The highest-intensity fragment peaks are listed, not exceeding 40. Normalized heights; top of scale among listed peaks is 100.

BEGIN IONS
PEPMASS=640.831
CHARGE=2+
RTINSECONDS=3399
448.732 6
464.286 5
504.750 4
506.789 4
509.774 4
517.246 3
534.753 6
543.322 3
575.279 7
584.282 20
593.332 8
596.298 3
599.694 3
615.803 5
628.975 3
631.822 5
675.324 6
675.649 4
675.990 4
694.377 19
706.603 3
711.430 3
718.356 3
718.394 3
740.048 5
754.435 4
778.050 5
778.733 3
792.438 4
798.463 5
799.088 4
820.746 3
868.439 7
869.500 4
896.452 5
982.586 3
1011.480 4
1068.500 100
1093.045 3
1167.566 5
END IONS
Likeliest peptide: IVGDW(+15.99)TEGLFK
Confidence: 90%
Other candidates: none
Molecular formula: C60H89N13O18
Cleavages seen: 7 of 10
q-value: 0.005
Protein: NADPH oxidase 2 (CYBB, O46522)
Organism: Bos taurus
Assigned peaks:
mz,ion
464.286,y(4)
593.332,y(5)
694.377,y(6)
896.452,y(7)
448.732,y(7)²⁺
1011.480,y(8)
1068.500,y(9)
534.753,y(9)²⁺
1167.566,y(10)
584.282,y(10)²⁺
575.279,y(10)-H2O²⁺
631.822,precursor-H2O²⁺

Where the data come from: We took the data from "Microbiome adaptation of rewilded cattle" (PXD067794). Sampled organism(s): Bos taurus. Sample details: material: feces; setting: rewilded free-ranging herd, forest and coastal foraging; extract: microbial cell protein, in-gel tryptic digest. Enzyme used for proteolysis: trypsin. MS used: timsTOF Pro.